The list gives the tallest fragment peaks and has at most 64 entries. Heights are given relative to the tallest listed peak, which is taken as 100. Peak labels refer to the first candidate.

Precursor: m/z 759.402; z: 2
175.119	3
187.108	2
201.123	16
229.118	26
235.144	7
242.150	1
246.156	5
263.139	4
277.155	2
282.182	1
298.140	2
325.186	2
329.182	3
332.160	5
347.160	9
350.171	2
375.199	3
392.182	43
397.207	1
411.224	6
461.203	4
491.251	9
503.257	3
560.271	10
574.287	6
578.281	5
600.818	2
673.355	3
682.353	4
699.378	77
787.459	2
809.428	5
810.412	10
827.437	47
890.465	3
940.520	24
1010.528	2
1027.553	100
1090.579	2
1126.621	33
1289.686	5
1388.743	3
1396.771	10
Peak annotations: y1 175.119, VS internal 187.108, a2 201.123, b2 229.118, YV-CO internal 235.144, IQ internal 242.150, y2 246.156, YV internal 263.139, LY internal 277.155, QPV internal 325.186, SIQ internal 329.182, YVS-H2O internal 332.160, YVS internal 350.171, y3 375.199, b3 392.182, b4 491.251, y4 503.257, b5-H2O 560.271, b5 578.281, b6-H2O 673.355, y6-NH3 682.353, y6 699.378, y7-H2O 809.428, y7-NH3 810.412, y7 827.437, y8 940.520, y9-NH3 1010.528, y9 1027.553, y10 1126.621, y11 1289.686
Assignment: DLYVSIQPVQEAR (99%)
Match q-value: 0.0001
From protein: RNA 3'-terminal phosphate cyclase (RtcA, Q9D7H3)
Observed mass: 1516.789 Da
Residues the ladder does not order: D1-L2, P8-V9

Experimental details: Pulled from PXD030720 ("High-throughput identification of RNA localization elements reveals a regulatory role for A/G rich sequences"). Source organism: Mus musculus. Peptides were generated by digestion with trypsin. Source instrument: Q Exactive HF. Fragment m/z values are singly charged equivalents where a charge could be assigned, and as recorded otherwise.